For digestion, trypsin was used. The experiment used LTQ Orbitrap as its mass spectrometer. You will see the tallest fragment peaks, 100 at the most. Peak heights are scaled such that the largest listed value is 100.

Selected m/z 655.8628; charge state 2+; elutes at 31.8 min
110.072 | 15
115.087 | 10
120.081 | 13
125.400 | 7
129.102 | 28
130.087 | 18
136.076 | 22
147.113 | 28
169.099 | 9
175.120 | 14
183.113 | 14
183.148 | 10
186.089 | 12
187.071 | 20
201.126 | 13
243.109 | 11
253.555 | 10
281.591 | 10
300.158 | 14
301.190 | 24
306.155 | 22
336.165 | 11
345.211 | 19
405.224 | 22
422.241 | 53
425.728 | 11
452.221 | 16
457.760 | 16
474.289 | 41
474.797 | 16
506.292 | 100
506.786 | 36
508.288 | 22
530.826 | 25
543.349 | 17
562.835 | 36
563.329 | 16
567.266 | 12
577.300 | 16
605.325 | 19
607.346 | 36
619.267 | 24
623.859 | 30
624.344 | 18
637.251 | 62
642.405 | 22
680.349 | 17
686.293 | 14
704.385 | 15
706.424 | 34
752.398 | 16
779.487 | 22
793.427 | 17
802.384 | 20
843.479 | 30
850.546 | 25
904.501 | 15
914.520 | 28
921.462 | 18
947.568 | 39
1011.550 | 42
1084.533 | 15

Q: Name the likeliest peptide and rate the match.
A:
1) ADLPAHVVTM[Oxidation]LK, probability 0.99

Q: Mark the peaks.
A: 110.072 imm H, 129.102 y1-H2O, 130.087 y1-NH3, 147.113 y1, 187.071 b2, 300.158 b3, 422.241 y7++, 457.760 y8++, 474.289 y9-CH4SO++, 506.292 y9++, 508.288 y4, 562.835 y10++, 607.346 y5, 704.385 b7, 706.424 y6, 779.487 y7-CH4SO, 843.479 y7, 904.501 b9, 914.520 y8, 1011.550 y9